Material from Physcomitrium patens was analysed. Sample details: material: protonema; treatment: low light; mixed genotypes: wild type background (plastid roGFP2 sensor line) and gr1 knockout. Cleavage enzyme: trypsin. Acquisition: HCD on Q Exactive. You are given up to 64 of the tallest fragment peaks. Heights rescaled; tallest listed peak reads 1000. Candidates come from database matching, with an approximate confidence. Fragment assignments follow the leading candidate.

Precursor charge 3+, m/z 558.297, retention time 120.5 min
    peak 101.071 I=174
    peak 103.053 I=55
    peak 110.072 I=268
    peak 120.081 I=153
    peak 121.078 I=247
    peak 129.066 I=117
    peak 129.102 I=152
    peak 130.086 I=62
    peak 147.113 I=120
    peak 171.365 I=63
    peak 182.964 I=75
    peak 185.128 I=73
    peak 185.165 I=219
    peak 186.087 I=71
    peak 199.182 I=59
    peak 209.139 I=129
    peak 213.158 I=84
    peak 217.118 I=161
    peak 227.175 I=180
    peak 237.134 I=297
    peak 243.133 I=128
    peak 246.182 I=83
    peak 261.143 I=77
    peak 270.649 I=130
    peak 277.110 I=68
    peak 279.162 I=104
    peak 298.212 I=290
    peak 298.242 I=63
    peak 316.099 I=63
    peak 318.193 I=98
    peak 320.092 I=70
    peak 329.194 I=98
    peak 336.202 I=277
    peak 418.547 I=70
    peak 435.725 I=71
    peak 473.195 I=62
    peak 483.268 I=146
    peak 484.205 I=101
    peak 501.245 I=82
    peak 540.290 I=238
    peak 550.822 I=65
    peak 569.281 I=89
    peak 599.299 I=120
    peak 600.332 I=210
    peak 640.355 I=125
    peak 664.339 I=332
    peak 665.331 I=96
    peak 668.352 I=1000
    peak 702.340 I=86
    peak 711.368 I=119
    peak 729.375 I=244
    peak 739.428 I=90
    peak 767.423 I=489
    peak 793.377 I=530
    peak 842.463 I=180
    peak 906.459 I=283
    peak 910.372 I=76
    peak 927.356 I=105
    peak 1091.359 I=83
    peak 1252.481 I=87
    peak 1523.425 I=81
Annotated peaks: 147.113 is y1 | 246.182 is y2 | 664.339 is y6 | 793.377 is y7 | 906.459 is y8 | 237.134 is b2 | 336.202 is b3 | 483.268 is b4 | 540.290 is b5 | 270.649 is b5^2 | 668.352 is b6 | 767.423 is b7 | 129.102 is y1-H2O | 130.086 is y1-NH3 | 600.332 is y6-CH4SO | 729.375 is y7-CH4SO | 842.463 is y8-CH4SO | 318.193 is b3-H2O | 209.139 is a2 | 640.355 is a6 | 739.428 is a7 | 185.165 is int. VI-CO | 186.087 is int. GQ | 213.158 is int. VI | 243.133 is int. IE | 320.092 is int. GM(ox)D | 101.071 is immonium Q | 110.072 is immonium H | 120.081 is immonium F
Candidate: HVVFGQVIEGM(ox)DVVK
Match confidence: secure
Modifications: oxidation on M11; Molecular formula: C75H121N19O22S; Calculated mass: 1671.8654 Da; Matched intensity: 67%; Cleavages seen: 10 of 14; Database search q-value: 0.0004; Residues the ladder does not order: H1-V2, G10-V13